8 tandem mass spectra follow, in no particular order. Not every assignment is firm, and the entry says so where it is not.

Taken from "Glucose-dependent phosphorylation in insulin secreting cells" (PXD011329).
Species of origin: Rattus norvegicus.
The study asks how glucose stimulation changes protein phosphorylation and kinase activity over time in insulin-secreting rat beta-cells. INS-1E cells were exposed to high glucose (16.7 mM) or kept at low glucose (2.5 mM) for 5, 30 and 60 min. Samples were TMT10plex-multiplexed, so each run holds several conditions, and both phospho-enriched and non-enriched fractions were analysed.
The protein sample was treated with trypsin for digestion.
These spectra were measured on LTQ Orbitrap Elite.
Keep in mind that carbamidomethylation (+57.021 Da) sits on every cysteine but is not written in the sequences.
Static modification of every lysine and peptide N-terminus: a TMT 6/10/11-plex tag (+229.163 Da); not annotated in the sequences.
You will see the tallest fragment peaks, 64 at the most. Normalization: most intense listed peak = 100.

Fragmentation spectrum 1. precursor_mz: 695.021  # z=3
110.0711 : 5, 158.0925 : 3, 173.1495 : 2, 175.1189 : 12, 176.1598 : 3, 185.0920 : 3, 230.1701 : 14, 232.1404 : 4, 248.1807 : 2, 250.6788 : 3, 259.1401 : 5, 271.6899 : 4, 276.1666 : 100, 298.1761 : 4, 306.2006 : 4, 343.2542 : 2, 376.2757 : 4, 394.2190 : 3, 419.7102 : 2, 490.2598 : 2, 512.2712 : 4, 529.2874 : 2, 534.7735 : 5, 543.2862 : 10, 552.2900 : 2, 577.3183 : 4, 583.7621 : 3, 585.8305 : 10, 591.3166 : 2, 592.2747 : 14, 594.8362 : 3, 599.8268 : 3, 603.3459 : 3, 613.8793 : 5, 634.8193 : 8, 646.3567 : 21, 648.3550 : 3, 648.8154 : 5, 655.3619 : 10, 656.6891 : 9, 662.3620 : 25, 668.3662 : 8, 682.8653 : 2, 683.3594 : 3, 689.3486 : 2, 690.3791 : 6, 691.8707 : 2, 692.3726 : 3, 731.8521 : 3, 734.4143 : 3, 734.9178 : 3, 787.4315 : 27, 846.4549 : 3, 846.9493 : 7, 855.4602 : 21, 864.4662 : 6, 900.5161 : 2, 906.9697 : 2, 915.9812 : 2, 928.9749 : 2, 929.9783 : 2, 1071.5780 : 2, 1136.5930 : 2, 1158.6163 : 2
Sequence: RRS[+79.9663]ESSGNLPSIVDTR
Probability correct: 0.95
Mods: phosphorylation on S3
Calculated mass: 2082.0422 Da
Protein match: A-kinase anchor protein 1, mitochondrial (Akap1, O88884)
Organism: Rattus norvegicus
Peak assignments: 276.1666 (y2); 787.4315 (y7); 662.3620 (parent-H3PO4^3); 855.4602 (b14-H3PO4^2); 230.1701 (cleaved tag); 592.2747 (b8^2); 175.1189 (y1); 543.2862 (b8-H3PO4^2); 690.3791 (y6); 648.8154 (b9^2); 259.1401 (y2-NH3); 306.2006 (b3-H3PO4^2); 271.6899 (b2^2); 512.2712 (internal-PSIVD); 298.1761 (internal-LPS); 185.0920 (internal-PS); 394.2190 (y7^2); 583.7621 (b8-NH3^2); 603.3459 (y5); 731.8521 (b11-H2O^2); 692.3726 (b11-H3PO4^2 M+1); 599.8268 (b9-H3PO4^2); 158.0925 (y1-NH3); 648.3550 (b10-H3PO4^2); 900.5161 (y8); 689.3486 (parent-NH3^3); 419.7102 (b4^2); 490.2598 (y4); 691.8707 (b11-H3PO4^2); 1071.5780 (y10); 1158.6163 (y11)

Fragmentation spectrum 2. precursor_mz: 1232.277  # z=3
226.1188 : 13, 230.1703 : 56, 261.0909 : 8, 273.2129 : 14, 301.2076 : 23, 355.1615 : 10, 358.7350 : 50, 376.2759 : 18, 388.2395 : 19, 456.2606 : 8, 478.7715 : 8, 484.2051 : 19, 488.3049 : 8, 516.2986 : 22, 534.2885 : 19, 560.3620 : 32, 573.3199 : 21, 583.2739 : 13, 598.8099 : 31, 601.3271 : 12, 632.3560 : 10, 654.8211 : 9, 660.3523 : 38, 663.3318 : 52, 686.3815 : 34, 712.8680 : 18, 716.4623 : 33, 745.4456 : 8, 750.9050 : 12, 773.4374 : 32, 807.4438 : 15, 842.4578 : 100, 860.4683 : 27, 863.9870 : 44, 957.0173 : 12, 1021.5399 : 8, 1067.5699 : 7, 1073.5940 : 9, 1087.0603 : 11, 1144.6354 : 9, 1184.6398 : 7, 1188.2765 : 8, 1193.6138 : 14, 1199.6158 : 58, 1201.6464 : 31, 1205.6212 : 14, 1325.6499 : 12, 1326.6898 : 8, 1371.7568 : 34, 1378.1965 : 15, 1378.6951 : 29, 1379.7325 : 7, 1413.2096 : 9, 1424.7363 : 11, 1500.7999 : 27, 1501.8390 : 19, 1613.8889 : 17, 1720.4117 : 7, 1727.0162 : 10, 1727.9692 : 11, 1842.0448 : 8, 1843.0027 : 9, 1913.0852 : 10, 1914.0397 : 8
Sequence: ASQGSLS[+79.9663]PQEEVMEADLLEGLGANQDRPSK
Probability correct: 0.99
Mods: phosphorylation on S7
Calculated mass: 3693.7963 Da
Peak assignments: 842.4578 (b7-H3PO4); 1199.6158 (parent-H3PO4^3); 230.1703 (cleaved tag); 358.7350 (y4^2); 863.9870 (y14^2); 660.3523 (b5); 1371.7568 (y11); 686.3815 (y11^2); 716.4623 (y4); 773.4374 (b6); 560.3620 (y3); 1201.6464 (y9); 1378.6951 (y23^2 M+1); 1500.7999 (y12); 301.2076 (b1); 516.2986 (b3); 573.3199 (b4); 388.2395 (b2); 484.2051 (internal-PQEE); 376.2759 (y1); 1613.8889 (y13); 1378.1965 (y23^2); 807.4438 (y13^2); 273.2129 (a1); 226.1188 (internal-PQ); 583.2739 (internal-PQEEV); 957.0173 (y16^2); 750.9050 (y12^2); 601.3271 (y9^2); 1325.6499 (b11-H3PO4); 1087.0603 (y18^2); 632.3560 (a5); 355.1615 (internal-PQE); 1073.5940 (y7); 1144.6354 (y8); 1021.5399 (y17^2); 488.3049 (a3); 745.4456 (a6); 261.0909 (internal-ME); 1067.5699 (b9-H3PO4)

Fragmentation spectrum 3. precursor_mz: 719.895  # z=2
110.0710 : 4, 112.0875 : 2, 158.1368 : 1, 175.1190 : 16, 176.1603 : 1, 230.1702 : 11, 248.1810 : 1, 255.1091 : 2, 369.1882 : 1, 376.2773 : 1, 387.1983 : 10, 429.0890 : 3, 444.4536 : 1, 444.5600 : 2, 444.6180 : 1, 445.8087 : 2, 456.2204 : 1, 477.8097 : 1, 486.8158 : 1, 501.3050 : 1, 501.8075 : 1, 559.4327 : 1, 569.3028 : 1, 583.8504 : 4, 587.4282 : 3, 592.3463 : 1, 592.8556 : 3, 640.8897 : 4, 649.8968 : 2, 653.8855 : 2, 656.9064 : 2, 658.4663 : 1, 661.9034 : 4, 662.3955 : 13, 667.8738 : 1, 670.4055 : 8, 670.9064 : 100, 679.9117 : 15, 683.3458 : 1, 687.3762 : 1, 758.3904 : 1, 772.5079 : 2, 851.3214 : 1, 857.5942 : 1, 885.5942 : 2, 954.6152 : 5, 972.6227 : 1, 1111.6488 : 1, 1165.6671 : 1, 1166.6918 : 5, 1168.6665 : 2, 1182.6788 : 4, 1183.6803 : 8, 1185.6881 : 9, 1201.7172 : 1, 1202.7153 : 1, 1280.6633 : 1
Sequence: KANLS[+79.9663]PDR
Probability correct: 0.99
Mods: phosphorylation on S5
Calculated mass: 1437.7747 Da
Peak assignments: 670.9064 (parent-H3PO4^2); 175.1190 (y1); 230.1702 (cleaved tag); 387.1983 (y3); 954.6152 (b5-H3PO4); 1166.6918 (b7-H3PO4); 583.8504 (b7-H3PO4^2); 587.4282 (b1); 772.5079 (b3); 112.0875 (imm. R-NH3); 885.5942 (b4); 456.2204 (y4-H3PO4); 658.4663 (b2); 559.4327 (a1); 857.5942 (a4); 477.8097 (b5-H3PO4^2); 683.3458 (y6-H3PO4); 369.1882 (y3-H2O); 569.3028 (y5-H3PO4)

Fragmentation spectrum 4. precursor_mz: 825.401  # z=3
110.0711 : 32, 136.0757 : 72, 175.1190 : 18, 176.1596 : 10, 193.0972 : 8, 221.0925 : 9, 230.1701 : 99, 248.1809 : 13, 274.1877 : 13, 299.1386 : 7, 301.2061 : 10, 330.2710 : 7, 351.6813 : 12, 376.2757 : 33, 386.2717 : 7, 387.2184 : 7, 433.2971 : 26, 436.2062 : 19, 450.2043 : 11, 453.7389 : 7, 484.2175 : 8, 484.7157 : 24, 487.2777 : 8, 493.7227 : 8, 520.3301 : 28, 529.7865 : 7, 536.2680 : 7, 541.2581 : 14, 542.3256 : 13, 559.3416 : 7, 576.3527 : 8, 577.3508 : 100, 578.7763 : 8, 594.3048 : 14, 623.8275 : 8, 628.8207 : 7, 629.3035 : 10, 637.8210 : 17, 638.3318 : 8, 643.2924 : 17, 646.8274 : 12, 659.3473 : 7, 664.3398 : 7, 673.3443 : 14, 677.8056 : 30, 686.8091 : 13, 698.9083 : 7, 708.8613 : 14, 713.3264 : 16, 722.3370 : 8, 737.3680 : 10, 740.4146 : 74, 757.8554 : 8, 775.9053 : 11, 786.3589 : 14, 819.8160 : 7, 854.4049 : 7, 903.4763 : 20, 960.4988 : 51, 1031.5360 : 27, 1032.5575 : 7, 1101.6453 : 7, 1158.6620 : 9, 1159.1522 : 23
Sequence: RSS[+79.9663]CVSLGESAAGYYGSGK
Probability correct: 0.55
Other possibilities: RS[+79.9663]SCVSLGESAAGYYGSGK [0.40]
The doubt is over which residue is modified.
Protein match: cGMP-inhibited 3',5'-cyclic phosphodiesterase 3B (Pde3b, Q63085)
Organism: Rattus norvegicus
Peak assignments for the leading candidate: 577.3508 (y4); 230.1701 (cleaved tag); 740.4146 (y5); 136.0757 (imm. Y); 960.4988 (y7); 376.2757 (y1); 677.8056 (b10-H2O^2); 520.3301 (y3); 1031.5360 (y8); 433.2971 (y2); 484.7157 (b6-H2O^2); 903.4763 (y6); 637.8210 (b10-H3PO4^2); 643.2924 (b9^2); 713.3264 (b11-H2O^2); 594.3048 (b9-H3PO4^2); 708.8613 (b12-H3PO4^2); 673.3443 (b11-H3PO4^2); 786.3589 (b13^2); 541.2581 (b7-H2O^2); 686.8091 (b10^2); 542.3256 (b3-H3PO4); 351.6813 (b4-H3PO4^2); 450.2043 (b5^2); 737.3680 (b13-H3PO4^2); 221.0925 (internal-GY); 193.0972 (internal-GY-CO); 493.7227 (b6^2); 578.7763 (b8^2); 559.3416 (y4-H2O); 386.2717 (b1); 529.7865 (b8-H3PO4^2)

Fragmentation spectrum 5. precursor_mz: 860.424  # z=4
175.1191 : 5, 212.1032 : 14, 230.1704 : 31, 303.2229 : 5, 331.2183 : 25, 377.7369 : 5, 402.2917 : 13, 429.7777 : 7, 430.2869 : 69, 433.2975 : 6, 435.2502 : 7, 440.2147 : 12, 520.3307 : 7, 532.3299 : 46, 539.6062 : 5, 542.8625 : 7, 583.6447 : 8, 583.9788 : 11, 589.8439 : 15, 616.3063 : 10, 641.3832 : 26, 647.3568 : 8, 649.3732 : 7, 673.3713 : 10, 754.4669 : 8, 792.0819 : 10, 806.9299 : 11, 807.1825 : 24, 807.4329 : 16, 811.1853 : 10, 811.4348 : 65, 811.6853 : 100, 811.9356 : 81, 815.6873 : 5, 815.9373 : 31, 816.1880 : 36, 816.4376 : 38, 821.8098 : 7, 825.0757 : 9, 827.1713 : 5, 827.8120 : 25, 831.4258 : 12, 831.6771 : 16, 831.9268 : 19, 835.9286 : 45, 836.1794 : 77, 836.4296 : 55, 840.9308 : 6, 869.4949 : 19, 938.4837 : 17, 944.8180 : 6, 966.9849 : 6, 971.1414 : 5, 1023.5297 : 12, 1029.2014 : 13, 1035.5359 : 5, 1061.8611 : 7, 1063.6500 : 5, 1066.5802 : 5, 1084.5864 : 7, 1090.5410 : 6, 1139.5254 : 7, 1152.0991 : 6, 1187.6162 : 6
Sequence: TVPNIDAGSIIS[+79.9663]DTERS[+79.9663]DDGKESGK
Probability correct: 0.40
Other possibilities: TVPNIDAGSIISDT[+79.9663]ERS[+79.9663]DDGKESGK [0.20]; TVPNIDAGSIIS[+79.9663]DT[+79.9663]ERSDDGKESGK [0.15]; TVPNIDAGS[+79.9663]IIS[+79.9663]DTERSDDGKESGK [0.10]
The doubt is over which residue is modified.
Protein match: Neurobeachin (Nbea, A0A8I6AP41)
Organism: Rattus norvegicus
Peak assignments for the leading candidate: 836.1794 (parent-H3PO4^4 M+1); 430.2869 (b2); 836.4296 (parent-H3PO4^4 M+2); 532.3299 (y6^2); 835.9286 (parent-H3PO4^4); 230.1704 (cleaved tag); 641.3832 (b4); 331.2183 (b1); 869.4949 (b6); 589.8439 (y7^2); 402.2917 (a2); 440.2147 (internal-PNID); 616.3063 (y12^3); 754.4669 (b5); 647.3568 (y8^2); 1084.5864 (b9); 520.3307 (y3); 1139.5254 (b19-H3PO4^2); 649.3732 (y4); 433.2975 (y2); 1066.5802 (b9-H2O); 539.6062 (y10^3); 1063.6500 (y6); 303.2229 (a1)

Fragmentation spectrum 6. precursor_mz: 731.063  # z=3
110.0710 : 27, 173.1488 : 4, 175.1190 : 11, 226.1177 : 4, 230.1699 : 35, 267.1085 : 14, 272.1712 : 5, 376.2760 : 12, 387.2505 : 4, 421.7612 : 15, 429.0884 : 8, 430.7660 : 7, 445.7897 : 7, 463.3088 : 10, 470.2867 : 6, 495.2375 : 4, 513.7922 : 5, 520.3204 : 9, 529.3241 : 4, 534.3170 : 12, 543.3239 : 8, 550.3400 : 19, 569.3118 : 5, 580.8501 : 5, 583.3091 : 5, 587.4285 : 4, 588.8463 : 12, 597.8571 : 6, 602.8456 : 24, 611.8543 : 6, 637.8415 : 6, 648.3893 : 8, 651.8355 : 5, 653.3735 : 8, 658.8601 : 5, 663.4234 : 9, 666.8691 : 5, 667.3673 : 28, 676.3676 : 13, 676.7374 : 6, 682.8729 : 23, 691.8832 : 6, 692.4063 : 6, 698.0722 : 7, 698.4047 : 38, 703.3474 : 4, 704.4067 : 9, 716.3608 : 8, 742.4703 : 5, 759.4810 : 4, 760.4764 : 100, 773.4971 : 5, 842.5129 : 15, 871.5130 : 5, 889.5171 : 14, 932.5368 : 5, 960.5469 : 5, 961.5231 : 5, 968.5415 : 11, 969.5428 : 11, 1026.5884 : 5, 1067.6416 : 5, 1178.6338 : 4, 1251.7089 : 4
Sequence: KGES[+79.9663]PQHEPLSSK
Probability correct: 0.99
Mods: phosphorylation on S4
Calculated mass: 2190.1654 Da
Protein match: tRNA-splicing endonuclease subunit Sen2 (Tsen2, Q5M954)
Organism: Rattus norvegicus
Peak assignments: 760.4764 (y5); 698.4047 (parent-H3PO4^3); 230.1699 (cleaved tag); 667.3673 (b8-H3PO4^2); 110.0710 (imm. H); 602.8456 (b7-H3PO4^2); 550.3400 (y3); 421.7612 (b4-H3PO4^2); 842.5129 (b4-H3PO4); 267.1085 (internal-HE); 889.5171 (y6); 376.2760 (y1); 534.3170 (b6-H3PO4^2); 463.3088 (y2); 663.4234 (y4); 716.3608 (b8^2); 470.2867 (b5-H3PO4^2); 773.4971 (b3); 1026.5884 (y7); 583.3091 (b6^2); 871.5130 (y6-H2O); 513.7922 (y7^2); 569.3118 (y8-NH3^2); 1067.6416 (b6-H3PO4); 742.4703 (y5-H2O); 651.8355 (b7^2); 226.1177 (internal-PQ); 1251.7089 (y9); 587.4285 (b1); 387.2505 (b3^2)

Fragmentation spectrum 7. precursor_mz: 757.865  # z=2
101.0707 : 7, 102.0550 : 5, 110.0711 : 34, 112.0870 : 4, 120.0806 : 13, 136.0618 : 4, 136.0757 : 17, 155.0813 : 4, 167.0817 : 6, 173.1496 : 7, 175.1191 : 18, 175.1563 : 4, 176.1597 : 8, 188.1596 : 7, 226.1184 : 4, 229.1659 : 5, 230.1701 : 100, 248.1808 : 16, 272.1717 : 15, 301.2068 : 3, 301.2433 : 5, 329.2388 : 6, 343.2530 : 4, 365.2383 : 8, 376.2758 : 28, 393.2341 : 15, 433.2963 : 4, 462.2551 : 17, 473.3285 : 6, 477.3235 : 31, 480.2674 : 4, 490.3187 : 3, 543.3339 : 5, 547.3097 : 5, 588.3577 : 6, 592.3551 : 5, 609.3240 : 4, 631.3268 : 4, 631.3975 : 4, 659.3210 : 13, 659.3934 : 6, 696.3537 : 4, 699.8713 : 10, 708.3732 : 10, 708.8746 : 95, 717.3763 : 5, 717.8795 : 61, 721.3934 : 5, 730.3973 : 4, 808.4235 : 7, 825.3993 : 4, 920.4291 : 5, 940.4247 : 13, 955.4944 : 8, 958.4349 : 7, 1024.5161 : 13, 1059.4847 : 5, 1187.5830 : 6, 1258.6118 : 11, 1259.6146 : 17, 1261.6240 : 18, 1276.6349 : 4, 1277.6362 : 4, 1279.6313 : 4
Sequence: YS[+79.9663]FSEDTK
Probability correct: 0.98
Mods: phosphorylation on S2
Calculated mass: 1513.7107 Da
Peak assignments: 230.1701 (cleaved tag); 708.8746 (parent-H3PO4^2); 477.3235 (y2); 376.2758 (y1); 462.2551 (b2-H3PO4); 136.0757 (imm. Y); 393.2341 (b1); 120.0806 (imm. F); 940.4247 (b6-H3PO4); 1024.5161 (y7-H3PO4); 365.2383 (a1); 955.4944 (y6); 808.4235 (y5); 102.0550 (imm. E); 592.3551 (y3); 721.3934 (y4); 609.3240 (b3-H3PO4); 696.3537 (b4-H3PO4); 825.3993 (b5-H3PO4)

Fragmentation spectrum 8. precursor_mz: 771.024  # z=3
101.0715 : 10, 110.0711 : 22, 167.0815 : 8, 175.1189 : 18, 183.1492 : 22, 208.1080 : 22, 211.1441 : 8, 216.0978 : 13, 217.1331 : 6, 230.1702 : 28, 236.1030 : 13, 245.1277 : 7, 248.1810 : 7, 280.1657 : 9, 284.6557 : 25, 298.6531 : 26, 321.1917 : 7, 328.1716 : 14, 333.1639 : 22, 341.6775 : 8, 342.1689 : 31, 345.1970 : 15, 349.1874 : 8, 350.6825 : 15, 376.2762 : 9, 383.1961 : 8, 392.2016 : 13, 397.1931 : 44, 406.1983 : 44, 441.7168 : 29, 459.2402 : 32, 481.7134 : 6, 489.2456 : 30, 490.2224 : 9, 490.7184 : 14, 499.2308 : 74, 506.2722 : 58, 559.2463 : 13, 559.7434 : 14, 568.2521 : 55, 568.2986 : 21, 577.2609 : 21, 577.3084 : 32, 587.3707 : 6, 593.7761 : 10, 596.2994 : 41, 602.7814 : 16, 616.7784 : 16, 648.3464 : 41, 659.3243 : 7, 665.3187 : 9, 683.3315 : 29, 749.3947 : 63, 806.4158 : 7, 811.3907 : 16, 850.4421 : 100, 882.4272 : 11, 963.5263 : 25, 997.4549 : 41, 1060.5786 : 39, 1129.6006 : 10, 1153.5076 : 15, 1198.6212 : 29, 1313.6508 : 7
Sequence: DNHSQADSS[+79.9663]PLTTAAPFSR
Probability correct: 0.90
Other possibilities: DNHSQADS[+79.9663]SPLTTAAPFSR [0.05]
The doubt is over which residue is modified.
Mods: phosphorylation on S9
Calculated mass: 2310.0481 Da
Protein match: SH3 domain-binding protein 1 (Sh3bp1, D3ZFJ3)
Organism: Rattus norvegicus
Peak assignments for the leading candidate: 850.4421 (y8); 499.2308 (b7^2); 749.3947 (y7); 506.2722 (y4); 406.1983 (b5^2); 397.1931 (b5-H2O^2); 997.4549 (b7); 648.3464 (y6); 596.2994 (b3); 1060.5786 (y10); 577.3084 (y5); 459.2402 (b2); 342.1689 (b4^2); 489.2456 (y4-NH3); 683.3315 (b4); 441.7168 (b6^2); 230.1702 (cleaved tag); 298.6531 (b3^2); 963.5263 (y9); 333.1639 (b4-H2O^2); 110.0711 (imm. H); 183.1492 (internal-PL-CO); 577.2609 (b9-H3PO4^2); 568.2986 (a3); 175.1189 (y1); 811.3907 (b5); 345.1970 (b1); 1153.5076 (b9-H3PO4); 490.7184 (b7-NH3^2); 216.0978 (internal-SQ); 882.4272 (b6); 1129.6006 (y11-H3PO4); 101.0715 (imm. Q); 665.3187 (b4-H2O); 490.2224 (b7-H2O^2); 211.1441 (internal-PL); 245.1277 (y2-NH3)